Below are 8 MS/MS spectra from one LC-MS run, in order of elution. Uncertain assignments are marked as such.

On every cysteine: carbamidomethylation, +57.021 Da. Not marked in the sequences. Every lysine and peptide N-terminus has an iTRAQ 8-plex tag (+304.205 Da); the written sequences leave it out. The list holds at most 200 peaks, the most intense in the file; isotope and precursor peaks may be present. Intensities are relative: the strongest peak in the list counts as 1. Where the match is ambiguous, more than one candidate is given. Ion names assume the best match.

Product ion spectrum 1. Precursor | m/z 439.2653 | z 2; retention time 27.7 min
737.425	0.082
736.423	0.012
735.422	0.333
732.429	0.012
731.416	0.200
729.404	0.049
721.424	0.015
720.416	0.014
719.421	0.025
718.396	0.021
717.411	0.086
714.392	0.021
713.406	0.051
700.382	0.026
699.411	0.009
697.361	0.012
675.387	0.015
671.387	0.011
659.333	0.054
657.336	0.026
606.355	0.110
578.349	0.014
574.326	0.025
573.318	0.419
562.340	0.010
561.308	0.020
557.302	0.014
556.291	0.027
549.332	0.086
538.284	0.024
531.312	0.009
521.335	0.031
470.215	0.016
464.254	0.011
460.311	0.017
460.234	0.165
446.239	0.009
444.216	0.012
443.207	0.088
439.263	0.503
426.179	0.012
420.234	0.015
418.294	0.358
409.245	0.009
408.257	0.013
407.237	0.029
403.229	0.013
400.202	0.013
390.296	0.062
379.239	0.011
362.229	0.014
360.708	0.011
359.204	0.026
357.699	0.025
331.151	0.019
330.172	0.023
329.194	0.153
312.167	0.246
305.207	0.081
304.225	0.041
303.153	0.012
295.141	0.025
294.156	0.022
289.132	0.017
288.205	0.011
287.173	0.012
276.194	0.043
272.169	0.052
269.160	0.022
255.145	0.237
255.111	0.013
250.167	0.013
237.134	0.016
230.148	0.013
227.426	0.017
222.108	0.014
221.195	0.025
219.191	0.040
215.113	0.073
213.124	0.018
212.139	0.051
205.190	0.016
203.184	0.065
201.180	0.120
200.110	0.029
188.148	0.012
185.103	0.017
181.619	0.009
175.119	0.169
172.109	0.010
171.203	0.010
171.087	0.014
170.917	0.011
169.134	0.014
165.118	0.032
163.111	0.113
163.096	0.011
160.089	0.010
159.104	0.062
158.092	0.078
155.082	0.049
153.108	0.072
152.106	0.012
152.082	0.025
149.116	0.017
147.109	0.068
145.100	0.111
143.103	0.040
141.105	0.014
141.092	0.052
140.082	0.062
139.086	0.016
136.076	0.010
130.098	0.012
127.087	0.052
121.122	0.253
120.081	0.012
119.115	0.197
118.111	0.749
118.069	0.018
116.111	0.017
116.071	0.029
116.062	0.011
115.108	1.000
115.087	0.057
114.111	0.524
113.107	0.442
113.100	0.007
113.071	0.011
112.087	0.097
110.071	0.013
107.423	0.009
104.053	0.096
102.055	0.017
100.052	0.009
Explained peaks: -
Hits: none found

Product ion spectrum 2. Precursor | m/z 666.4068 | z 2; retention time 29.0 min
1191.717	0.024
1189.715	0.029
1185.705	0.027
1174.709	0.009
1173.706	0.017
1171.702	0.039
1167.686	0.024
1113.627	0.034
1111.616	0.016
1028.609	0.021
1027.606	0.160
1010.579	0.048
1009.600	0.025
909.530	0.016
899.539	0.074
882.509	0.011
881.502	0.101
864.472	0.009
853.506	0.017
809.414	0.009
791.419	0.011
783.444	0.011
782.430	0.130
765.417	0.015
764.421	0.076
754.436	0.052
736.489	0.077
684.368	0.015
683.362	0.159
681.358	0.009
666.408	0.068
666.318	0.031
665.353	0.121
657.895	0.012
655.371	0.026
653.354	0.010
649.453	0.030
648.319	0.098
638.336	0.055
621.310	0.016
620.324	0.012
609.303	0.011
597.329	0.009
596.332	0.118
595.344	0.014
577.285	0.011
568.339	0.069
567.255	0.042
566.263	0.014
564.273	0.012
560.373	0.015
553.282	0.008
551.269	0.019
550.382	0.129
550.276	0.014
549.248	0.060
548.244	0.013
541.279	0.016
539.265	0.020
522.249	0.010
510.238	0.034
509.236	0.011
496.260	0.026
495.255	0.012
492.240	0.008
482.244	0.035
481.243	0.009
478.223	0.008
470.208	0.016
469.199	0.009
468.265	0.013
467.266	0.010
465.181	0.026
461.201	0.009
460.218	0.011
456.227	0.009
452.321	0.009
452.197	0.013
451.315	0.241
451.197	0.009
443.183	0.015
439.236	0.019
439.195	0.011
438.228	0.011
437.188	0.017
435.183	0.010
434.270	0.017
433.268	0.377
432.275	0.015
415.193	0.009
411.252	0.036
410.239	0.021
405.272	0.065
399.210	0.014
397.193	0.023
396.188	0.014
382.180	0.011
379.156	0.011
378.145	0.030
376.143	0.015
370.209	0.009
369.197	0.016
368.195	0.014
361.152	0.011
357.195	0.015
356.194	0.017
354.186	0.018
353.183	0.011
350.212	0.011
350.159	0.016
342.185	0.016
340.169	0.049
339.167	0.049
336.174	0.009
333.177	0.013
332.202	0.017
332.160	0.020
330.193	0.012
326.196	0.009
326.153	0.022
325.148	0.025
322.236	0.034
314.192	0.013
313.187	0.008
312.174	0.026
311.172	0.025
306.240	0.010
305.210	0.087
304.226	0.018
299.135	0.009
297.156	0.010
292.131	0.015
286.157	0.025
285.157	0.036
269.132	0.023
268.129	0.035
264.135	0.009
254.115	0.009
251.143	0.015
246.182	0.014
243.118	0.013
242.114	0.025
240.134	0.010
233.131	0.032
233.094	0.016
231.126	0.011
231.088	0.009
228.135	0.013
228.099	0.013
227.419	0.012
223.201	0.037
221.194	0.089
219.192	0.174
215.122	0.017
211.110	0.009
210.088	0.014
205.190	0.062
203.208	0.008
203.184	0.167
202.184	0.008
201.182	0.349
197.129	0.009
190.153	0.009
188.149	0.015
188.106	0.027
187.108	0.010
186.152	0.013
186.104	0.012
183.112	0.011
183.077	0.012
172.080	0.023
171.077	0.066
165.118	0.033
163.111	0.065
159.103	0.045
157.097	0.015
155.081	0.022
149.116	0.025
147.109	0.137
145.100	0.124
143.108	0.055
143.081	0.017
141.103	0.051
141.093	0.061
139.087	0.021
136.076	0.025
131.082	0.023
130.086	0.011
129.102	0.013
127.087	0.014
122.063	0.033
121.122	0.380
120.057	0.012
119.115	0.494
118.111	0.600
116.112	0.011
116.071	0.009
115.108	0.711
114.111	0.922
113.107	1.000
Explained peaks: 451.32: y1 +K, 550.38: y2 +V, 649.45: y3 +V, 736.49: y4 +S, 596.33: b3 +SFG, 683.36: b4 +S, 782.43: b5 +V, 881.50: b6 +V, 764.42: b5-H2O, 568.34: a3, 655.37: a4, 754.44: a5, 853.51: a6, 657.90: prec-NH3²⁺, 666.41: prec²⁺, 305.21: intact tag, 113.11: tag reporter, 114.11: tag reporter, 115.11: tag reporter, 116.11: tag reporter, 118.11: tag reporter, 119.12: tag reporter, 121.12: tag reporter, 452.32: y1 iso1, 684.37: b4 iso1, 882.51: b6 iso1
Hits: {"SFGSVVK": "about even"}

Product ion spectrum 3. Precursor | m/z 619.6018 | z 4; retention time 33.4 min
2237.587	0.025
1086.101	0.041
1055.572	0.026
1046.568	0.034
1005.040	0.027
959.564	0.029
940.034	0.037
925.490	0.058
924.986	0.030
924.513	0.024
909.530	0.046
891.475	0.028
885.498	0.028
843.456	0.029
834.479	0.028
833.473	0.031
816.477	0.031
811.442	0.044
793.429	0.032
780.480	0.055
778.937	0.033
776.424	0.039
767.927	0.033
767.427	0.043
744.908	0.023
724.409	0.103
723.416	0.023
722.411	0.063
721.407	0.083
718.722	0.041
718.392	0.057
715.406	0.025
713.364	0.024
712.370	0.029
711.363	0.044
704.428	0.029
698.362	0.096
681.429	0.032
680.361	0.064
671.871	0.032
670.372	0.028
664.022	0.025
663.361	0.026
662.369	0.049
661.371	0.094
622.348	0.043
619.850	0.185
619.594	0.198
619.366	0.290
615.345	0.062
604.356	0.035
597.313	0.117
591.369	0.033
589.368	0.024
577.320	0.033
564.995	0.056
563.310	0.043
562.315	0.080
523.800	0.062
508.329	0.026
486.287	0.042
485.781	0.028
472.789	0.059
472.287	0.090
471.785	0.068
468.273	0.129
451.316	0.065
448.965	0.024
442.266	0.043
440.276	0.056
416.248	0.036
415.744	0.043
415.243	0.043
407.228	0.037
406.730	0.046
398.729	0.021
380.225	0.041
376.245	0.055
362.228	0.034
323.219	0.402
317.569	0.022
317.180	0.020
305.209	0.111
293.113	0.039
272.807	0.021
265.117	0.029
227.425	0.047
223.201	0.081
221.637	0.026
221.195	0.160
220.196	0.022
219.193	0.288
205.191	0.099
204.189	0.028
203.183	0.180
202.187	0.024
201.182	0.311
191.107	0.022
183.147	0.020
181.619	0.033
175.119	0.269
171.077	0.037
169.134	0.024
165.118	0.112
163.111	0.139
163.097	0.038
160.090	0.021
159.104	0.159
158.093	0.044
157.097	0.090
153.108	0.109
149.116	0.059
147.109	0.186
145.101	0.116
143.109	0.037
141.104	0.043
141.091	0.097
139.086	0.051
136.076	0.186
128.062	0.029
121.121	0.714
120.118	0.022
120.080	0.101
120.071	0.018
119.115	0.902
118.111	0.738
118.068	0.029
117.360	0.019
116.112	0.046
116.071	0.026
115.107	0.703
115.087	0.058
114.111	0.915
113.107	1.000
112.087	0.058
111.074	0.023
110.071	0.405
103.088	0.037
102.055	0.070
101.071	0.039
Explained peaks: -
Hits: no peptide assigned

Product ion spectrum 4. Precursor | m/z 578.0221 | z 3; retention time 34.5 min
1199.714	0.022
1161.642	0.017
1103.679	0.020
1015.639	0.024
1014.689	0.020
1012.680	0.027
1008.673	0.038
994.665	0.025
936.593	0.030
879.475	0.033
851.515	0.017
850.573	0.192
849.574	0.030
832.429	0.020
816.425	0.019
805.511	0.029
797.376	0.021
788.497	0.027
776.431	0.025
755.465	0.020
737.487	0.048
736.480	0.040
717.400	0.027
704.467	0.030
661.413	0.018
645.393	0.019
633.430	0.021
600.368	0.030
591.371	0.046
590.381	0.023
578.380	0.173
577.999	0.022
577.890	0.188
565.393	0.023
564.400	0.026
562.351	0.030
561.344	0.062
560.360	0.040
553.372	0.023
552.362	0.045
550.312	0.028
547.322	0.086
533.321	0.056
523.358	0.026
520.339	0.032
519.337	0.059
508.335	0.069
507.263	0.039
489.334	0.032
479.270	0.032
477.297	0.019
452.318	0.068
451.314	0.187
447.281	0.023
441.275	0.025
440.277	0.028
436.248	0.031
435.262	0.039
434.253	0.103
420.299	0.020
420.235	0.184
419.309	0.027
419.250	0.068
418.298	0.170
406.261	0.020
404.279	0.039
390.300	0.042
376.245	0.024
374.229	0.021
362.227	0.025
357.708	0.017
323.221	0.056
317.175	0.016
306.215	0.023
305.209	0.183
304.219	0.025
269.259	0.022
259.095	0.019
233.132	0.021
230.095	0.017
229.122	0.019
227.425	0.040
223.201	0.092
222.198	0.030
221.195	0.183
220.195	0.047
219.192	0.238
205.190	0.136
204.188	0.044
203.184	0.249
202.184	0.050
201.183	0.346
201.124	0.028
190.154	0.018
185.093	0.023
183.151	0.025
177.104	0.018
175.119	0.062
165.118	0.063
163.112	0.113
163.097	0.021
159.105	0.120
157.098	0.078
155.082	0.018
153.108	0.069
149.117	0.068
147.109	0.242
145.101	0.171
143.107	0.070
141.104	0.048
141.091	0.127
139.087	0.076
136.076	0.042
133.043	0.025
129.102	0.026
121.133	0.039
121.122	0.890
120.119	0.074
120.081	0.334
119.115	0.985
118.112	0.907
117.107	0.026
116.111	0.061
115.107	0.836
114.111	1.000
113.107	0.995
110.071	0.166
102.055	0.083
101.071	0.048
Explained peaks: 175.12: y1 +R, 304.22: y2²⁺ +K, 805.51: y4 +PT, 1015.64: y6 +PL, 508.34: y6²⁺, 1199.71: y8 +PS, 600.37: y8²⁺, 420.24: b1 +D, 533.32: b2 +L, 717.40: b4 +PS, 590.38: y2-NH3, 788.50: y4-NH3, 591.37: y8-H2O²⁺, 305.21: intact tag, 113.11: tag reporter, 114.11: tag reporter, 115.11: tag reporter, 116.11: tag reporter, 117.11: tag reporter, 118.11: tag reporter, 119.12: tag reporter, 120.12: tag reporter, 121.12: tag reporter, 306.22: intact tag iso1
Hits: {"DLPSPLPTKR": "more likely than not"}

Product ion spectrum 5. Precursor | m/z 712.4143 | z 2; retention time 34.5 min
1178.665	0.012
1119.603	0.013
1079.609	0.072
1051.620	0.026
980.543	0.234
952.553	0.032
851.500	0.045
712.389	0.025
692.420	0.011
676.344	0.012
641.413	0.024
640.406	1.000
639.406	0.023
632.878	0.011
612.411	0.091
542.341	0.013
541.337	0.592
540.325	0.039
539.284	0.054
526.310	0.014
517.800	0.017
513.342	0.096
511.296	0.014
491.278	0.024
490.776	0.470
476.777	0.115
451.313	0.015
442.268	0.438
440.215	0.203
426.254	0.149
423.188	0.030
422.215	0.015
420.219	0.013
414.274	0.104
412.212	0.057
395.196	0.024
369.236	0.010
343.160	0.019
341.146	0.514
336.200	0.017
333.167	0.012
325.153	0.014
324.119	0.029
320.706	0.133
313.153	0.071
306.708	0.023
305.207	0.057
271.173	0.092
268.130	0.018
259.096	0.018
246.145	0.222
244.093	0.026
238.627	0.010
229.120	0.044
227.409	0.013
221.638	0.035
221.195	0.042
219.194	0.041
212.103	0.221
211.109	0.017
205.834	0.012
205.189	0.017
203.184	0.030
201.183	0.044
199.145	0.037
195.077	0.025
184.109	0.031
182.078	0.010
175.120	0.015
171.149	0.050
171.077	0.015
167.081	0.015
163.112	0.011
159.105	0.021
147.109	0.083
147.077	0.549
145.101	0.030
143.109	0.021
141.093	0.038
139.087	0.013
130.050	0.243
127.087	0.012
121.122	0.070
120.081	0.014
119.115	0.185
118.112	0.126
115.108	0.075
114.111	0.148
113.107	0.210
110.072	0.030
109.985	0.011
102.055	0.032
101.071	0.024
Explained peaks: -
Hits: unidentified

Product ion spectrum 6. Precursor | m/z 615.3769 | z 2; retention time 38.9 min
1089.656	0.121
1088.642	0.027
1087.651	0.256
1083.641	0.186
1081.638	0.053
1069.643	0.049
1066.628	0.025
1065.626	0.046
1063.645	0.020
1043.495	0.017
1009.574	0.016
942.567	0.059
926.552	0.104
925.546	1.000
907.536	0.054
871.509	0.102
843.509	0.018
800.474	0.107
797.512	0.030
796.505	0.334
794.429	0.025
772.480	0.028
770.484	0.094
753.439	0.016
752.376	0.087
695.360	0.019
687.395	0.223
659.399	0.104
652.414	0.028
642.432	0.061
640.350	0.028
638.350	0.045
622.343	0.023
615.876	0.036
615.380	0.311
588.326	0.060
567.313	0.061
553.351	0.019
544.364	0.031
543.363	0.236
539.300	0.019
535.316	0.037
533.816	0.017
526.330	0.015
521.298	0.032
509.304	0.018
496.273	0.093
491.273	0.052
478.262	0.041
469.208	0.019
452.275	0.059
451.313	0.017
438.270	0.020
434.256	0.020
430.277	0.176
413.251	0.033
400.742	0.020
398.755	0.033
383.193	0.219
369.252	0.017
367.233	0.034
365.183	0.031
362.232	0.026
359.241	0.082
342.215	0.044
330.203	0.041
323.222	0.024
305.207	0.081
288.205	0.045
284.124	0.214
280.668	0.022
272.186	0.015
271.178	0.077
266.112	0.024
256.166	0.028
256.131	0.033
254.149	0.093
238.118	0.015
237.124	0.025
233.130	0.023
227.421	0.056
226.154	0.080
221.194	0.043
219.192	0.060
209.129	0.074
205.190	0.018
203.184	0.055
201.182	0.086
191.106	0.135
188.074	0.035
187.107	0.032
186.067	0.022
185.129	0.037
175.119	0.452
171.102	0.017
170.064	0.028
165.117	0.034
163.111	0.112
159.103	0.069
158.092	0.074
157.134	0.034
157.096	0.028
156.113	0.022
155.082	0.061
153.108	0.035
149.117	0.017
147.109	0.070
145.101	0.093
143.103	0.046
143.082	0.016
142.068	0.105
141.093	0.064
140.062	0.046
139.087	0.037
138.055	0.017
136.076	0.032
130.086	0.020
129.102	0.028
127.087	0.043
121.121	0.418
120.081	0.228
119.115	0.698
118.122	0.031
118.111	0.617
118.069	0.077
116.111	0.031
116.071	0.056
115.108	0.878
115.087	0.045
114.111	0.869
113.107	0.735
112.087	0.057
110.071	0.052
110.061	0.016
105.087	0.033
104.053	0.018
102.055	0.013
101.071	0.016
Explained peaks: -
Hits: not identified

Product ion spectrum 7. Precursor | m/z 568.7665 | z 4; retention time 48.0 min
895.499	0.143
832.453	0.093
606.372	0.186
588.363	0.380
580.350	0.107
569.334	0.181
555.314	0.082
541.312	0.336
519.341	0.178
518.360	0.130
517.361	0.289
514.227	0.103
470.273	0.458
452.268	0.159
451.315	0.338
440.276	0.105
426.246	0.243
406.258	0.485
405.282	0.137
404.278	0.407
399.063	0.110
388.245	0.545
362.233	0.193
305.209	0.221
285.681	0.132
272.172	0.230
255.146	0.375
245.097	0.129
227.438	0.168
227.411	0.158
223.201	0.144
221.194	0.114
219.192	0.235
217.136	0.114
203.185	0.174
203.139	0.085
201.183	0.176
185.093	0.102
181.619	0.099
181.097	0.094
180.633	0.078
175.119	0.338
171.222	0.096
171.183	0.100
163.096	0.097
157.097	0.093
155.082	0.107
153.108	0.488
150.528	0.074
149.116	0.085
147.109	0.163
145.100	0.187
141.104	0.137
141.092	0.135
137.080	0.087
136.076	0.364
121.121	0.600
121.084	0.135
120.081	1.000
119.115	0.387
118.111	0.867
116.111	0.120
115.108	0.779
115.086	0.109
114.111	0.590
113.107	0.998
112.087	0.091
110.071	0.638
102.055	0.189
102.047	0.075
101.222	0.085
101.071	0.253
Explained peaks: -
Hits: unidentified

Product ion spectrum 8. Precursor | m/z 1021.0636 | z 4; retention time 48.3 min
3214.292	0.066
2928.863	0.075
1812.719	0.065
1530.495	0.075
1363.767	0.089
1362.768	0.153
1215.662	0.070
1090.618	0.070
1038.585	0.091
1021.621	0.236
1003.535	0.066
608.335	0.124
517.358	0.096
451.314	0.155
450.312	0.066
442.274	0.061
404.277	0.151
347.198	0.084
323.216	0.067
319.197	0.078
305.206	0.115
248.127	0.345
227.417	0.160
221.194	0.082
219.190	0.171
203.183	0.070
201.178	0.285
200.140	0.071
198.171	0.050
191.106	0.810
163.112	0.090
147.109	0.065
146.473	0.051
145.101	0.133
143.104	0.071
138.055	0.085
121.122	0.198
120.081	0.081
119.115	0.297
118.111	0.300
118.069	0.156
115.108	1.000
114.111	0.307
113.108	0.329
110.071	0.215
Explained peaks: -
Hits: none found

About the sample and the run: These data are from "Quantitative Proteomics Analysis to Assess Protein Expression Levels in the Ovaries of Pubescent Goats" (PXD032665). Origin (species): Capra hircus. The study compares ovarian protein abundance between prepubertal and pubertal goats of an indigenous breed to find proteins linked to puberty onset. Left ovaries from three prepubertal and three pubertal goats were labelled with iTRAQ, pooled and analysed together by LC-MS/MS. Conditions of this sample: strain: Anhui white goat; material: ovary; itraq mix: prepubertal and pubertal ovaries. Digestion protease: trypsin. Note that the instrument was Q Exactive HF.